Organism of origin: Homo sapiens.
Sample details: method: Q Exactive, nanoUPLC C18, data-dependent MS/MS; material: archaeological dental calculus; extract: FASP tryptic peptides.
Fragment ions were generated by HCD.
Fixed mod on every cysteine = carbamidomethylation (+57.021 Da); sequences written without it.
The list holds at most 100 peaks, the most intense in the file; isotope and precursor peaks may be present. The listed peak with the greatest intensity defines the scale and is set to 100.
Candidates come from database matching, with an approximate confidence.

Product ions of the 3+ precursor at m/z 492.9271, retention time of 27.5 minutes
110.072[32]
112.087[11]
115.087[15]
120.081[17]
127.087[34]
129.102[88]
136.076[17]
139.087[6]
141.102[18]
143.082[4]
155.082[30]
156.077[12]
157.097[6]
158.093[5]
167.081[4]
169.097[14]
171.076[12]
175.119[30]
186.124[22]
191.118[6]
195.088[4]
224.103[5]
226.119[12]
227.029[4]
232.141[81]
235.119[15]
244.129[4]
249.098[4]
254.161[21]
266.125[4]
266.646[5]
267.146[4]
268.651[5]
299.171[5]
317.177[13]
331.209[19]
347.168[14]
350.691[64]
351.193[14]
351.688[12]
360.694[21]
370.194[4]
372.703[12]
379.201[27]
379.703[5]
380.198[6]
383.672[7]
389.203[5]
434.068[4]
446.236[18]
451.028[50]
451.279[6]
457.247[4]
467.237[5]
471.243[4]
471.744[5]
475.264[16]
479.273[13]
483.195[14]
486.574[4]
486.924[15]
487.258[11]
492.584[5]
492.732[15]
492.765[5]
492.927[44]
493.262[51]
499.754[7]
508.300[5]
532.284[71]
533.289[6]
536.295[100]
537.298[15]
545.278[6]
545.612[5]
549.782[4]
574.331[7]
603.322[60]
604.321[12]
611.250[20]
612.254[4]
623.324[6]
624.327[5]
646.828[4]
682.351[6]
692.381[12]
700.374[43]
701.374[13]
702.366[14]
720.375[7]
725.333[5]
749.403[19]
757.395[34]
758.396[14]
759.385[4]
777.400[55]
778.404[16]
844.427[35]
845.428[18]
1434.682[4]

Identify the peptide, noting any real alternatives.
PRGPAGPSGPAGKDGR
Probability: 99%

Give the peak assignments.
175.119: y1
232.141: y2
347.168: y3
475.264: y4
532.284: y5
266.646: y5²⁺
603.322: y6
700.374: y7
350.691: y7²⁺
757.395: y8
379.201: y8²⁺
844.427: y9
471.243: y10²⁺
499.754: y11²⁺
254.161: b2
479.273: b5
536.295: b6
268.651: b6²⁺
317.177: b7²⁺
720.375: b8
360.694: b8²⁺
777.400: b9
389.203: b9²⁺
623.324: b14²⁺
158.093: y1-NH3
370.194: y8-H2O²⁺
702.366: b8-H2O
351.688: b8-H2O²⁺
759.385: b9-H2O
380.198: b9-H2O²⁺
451.279: a5
508.300: a6
692.381: a8
749.403: a9
486.924: p-H2O³⁺
492.927: p³⁺
127.087: int(GP-CO)
141.102: int(PA-CO)
155.082: int(GP)
169.097: int(PA)
186.124: int(GK)
226.119: int(GPA)
244.129: int(KD)
112.087: immonium R-NH3
351.193: y7²⁺ 13C
379.703: y8²⁺ 13C
471.744: y10²⁺ 13C
487.258: p-H2O³⁺ 13C
493.262: p³⁺ 13C
533.289: y5 13C
537.298: b6 13C
604.321: y6 13C
701.374: y7 13C
758.396: y8 13C
778.404: b9 13C
845.428: y9 13C

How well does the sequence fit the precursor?
Using the theoretical m/z of 492.9271, one obtains an error of +0.1 ppm.

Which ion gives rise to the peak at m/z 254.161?
m/z 254.161 is due to b2, that is, the first 2 residues (PR), charge 1+.

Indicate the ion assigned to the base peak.
Assignment for m/z 536.295: b6, i.e. the first 6 residues (PRGPAG), charge 1+.